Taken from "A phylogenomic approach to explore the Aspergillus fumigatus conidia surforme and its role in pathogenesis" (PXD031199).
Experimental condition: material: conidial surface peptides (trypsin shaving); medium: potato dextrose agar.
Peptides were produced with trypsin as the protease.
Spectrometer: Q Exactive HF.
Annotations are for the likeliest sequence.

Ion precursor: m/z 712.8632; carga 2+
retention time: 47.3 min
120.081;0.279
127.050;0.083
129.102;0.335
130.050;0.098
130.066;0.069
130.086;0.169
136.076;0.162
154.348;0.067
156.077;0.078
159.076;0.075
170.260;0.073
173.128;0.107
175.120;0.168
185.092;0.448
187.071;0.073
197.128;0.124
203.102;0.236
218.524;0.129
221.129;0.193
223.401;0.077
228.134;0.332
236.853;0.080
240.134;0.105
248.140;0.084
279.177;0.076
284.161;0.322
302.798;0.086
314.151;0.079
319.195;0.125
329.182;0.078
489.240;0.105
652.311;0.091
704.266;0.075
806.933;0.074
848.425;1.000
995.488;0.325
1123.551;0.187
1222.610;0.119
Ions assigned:
175.120  y1
489.240  y4
652.311  y5
848.425  y7
995.488  y8
1123.551  y9
1222.610  y10
203.102  b2
185.092  b2-H2O
284.161  b3-H2O
159.076  GE-CO internal
187.071  GE internal
197.128  PV internal
228.134  VQ internal
329.182  TVQ internal
120.081  immonium F
136.076  immonium Y
Peptide: TTVQFPVYQGER
Assignment confidence: very high, 99%
Modifications: none; Formula: C64H97N17O20; Error: +1.6 ppm; Matched intensity: 65%; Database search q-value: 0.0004; Measured neutral mass: 1423.712 Da; Order not shown by the fragments: P6-V7, Q9-E11